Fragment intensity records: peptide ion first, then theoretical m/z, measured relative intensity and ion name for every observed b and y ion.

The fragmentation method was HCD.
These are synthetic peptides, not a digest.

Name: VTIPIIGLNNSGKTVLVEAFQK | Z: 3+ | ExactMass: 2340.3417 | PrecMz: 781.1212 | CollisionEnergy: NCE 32
MZ=1014.578|INT=100 <y19^2>
MZ=909.510|INT=64 <y17^2>
MZ=852.968|INT=36 <y16^2>
MZ=201.123|INT=35 <b2>
MZ=966.052|INT=20 <y18^2>
MZ=834.472|INT=19 <y7>
MZ=493.277|INT=19 <y4>
MZ=721.388|INT=16 <y6>
MZ=622.320|INT=16 <y5>
MZ=147.113|INT=12 <y1>
MZ=422.240|INT=12 <y3>
MZ=1034.588|INT=11 <y9>
MZ=275.171|INT=10 <y2>
MZ=824.457|INT=7 <y15^2>
MZ=1307.768|INT=6 <b13>
MZ=767.915|INT=6 <y14^2>
MZ=933.540|INT=5 <y8>
MZ=1219.704|INT=4 <y11>
//

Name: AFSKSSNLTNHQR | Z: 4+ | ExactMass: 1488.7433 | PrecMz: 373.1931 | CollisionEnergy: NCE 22
MZ=424.553|INT=100 <y11^3>
MZ=473.576|INT=71 <y12^3>
MZ=528.763|INT=56 <y9^2>
MZ=554.279|INT=11 <y4>
MZ=395.543|INT=9 <y10^3>
MZ=655.327|INT=9 <y5>
MZ=592.810|INT=8 <y10^2>
MZ=219.113|INT=8 <b2>
MZ=219.114|INT=8 <y5^3>
MZ=485.247|INT=7 <y8^2>
MZ=636.326|INT=7 <y11^2>
MZ=303.178|INT=6 <y2>
MZ=440.236|INT=6 <y3>
MZ=384.709|INT=6 <y6^2>
MZ=175.119|INT=6 <y1>
MZ=328.167|INT=6 <y5^2>
MZ=441.731|INT=4 <y7^2>
MZ=277.643|INT=3 <y4^2>
MZ=220.622|INT=3 <y3^2>
MZ=768.411|INT=2 <y6>
MZ=722.347|INT=1 <b7>
MZ=882.454|INT=1 <y7>
//

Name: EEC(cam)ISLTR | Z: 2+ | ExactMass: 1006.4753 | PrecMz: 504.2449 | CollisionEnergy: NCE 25
MZ=476.283|INT=100 <y4>
MZ=749.397|INT=33 <y6>
MZ=589.367|INT=33 <y5>
MZ=375.202|INT=17 <y6^2>
MZ=389.251|INT=16 <y3>
MZ=276.167|INT=14 <y2>
MZ=259.092|INT=7 <b2>
MZ=419.123|INT=6 <b3>
MZ=175.119|INT=5 <y1>
MZ=878.440|INT=1 <y7>
MZ=295.187|INT=1 <y5^2>
MZ=439.724|INT=1 <y7^2>
MZ=532.207|INT=1 <b4>
//

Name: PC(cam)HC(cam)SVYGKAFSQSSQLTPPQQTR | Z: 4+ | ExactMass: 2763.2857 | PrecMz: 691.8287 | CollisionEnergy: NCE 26
MZ=726.389|INT=100 <y6>
MZ=363.698|INT=57 <y6^2>
MZ=912.893|INT=40 <b16^2>
MZ=680.309|INT=23 <b18^3>
MZ=827.437|INT=21 <y7>
MZ=969.435|INT=20 <b17^2>
MZ=629.337|INT=15 <y5>
MZ=940.521|INT=11 <y8>
MZ=608.931|INT=10 <b16^3>
MZ=761.832|INT=10 <b13^2>
MZ=848.864|INT=8 <b15^2>
MZ=805.348|INT=8 <b14^2>
MZ=1019.959|INT=7 <b18^2>
MZ=741.281|INT=6 <b6>
MZ=315.172|INT=4 <y5^2>
MZ=654.287|INT=3 <b11^2>
MZ=414.222|INT=3 <y7^2>
MZ=646.626|INT=3 <b17^3>
MZ=537.234|INT=2 <b14^3>
//

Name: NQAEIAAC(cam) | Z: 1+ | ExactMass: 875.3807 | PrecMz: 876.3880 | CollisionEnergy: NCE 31
MZ=443.188|INT=100 <b4>
MZ=243.109|INT=68 <b2>
MZ=314.146|INT=36 <b3>
MZ=556.273|INT=28 <b5>
MZ=627.310|INT=20 <b6>
MZ=250.086|INT=11 <y2>
MZ=698.347|INT=10 <b7>
MZ=179.048|INT=7 <y1>
MZ=321.123|INT=7 <y3>
MZ=434.207|INT=5 <y4>
MZ=563.249|INT=1 <y5>
//

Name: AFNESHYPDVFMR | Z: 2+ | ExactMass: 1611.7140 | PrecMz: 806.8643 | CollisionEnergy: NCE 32
MZ=764.376|INT=100 <y6>
MZ=927.439|INT=58 <y7>
MZ=552.296|INT=44 <y4>
MZ=1064.498|INT=29 <y8>
MZ=1151.530|INT=23 <y9>
MZ=686.289|INT=18 <b6>
MZ=849.353|INT=17 <b7>
MZ=175.119|INT=13 <y1>
MZ=697.812|INT=11 <y11^2>
MZ=219.113|INT=10 <b2>
MZ=1394.616|INT=9 <y11>
MZ=1280.573|INT=9 <y10>
MZ=333.156|INT=9 <b3>
MZ=532.753|INT=8 <y8^2>
MZ=771.346|INT=7 <y12^2>
MZ=453.228|INT=7 <y3>
MZ=576.269|INT=6 <y9^2>
MZ=1061.432|INT=6 <b9>
MZ=667.323|INT=5 <y5>
MZ=462.198|INT=4 <b4>
MZ=306.159|INT=3 <y2>
MZ=1160.501|INT=3 <b10>
MZ=549.230|INT=3 <b5>
MZ=531.220|INT=3 <b9^2>
MZ=640.790|INT=2 <y10^2>
MZ=1307.569|INT=2 <b11>
//

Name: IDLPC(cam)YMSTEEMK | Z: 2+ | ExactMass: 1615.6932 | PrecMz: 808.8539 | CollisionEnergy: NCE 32
MZ=638.256|INT=100 <y10^2>
MZ=1275.505|INT=91 <y10>
MZ=1018.422|INT=69 <y8>
MZ=229.118|INT=57 <b2>
MZ=1178.453|INT=47 <y9>
MZ=855.359|INT=42 <y7>
MZ=724.318|INT=34 <y6>
MZ=637.286|INT=16 <y5>
MZ=147.113|INT=14 <y1>
MZ=278.153|INT=14 <y2>
MZ=589.730|INT=10 <y9^2>
MZ=694.798|INT=9 <y11^2>
MZ=536.238|INT=6 <y4>
MZ=342.202|INT=6 <b3>
//

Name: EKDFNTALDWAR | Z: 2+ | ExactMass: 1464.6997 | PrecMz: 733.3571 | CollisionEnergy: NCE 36
MZ=432.235|INT=100 <y3>
MZ=1208.569|INT=64 <y10>
MZ=946.474|INT=62 <y8>
MZ=832.431|INT=58 <y7>
MZ=731.383|INT=50 <y6>
MZ=1093.542|INT=48 <y9>
MZ=175.119|INT=41 <y1>
MZ=660.346|INT=35 <y5>
MZ=373.172|INT=24 <b3>
MZ=547.262|INT=23 <y4>
MZ=246.156|INT=13 <y2>
MZ=258.145|INT=9 <b2>
MZ=668.836|INT=8 <y11^2>
MZ=520.240|INT=3 <b4>
//

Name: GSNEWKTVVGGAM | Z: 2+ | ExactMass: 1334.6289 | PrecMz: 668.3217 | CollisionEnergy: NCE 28
MZ=150.058|INT=100 <y1>
MZ=221.095|INT=48 <y2>
MZ=1001.505|INT=45 <b9>
MZ=1186.585|INT=31 <b12>
MZ=1115.548|INT=30 <b11>
MZ=335.138|INT=29 <y4>
MZ=762.418|INT=25 <y8>
MZ=948.497|INT=25 <y9>
MZ=434.207|INT=23 <y5>
MZ=902.437|INT=19 <b8>
MZ=388.146|INT=18 <b4>
MZ=558.278|INT=16 <b11^2>
MZ=278.117|INT=12 <y3>
MZ=803.368|INT=11 <b7>
MZ=574.226|INT=11 <b5>
MZ=1077.540|INT=10 <y10>
MZ=593.796|INT=8 <b12^2>
//

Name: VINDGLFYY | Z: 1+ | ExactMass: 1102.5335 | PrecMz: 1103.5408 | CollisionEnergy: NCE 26
MZ=499.251|INT=100 <b5>
MZ=612.335|INT=81 <b6>
MZ=759.404|INT=63 <b7>
MZ=922.467|INT=35 <b8>
MZ=442.230|INT=20 <b4>
MZ=345.145|INT=20 <y2>
MZ=492.213|INT=17 <y3>
MZ=891.388|INT=15 <y7>
MZ=327.203|INT=10 <b3>
MZ=213.160|INT=9 <b2>
MZ=662.318|INT=7 <y5>
MZ=605.297|INT=7 <y4>
MZ=777.345|INT=3 <y6>
MZ=1004.472|INT=1 <y8>
MZ=182.081|INT=1 <y1>
//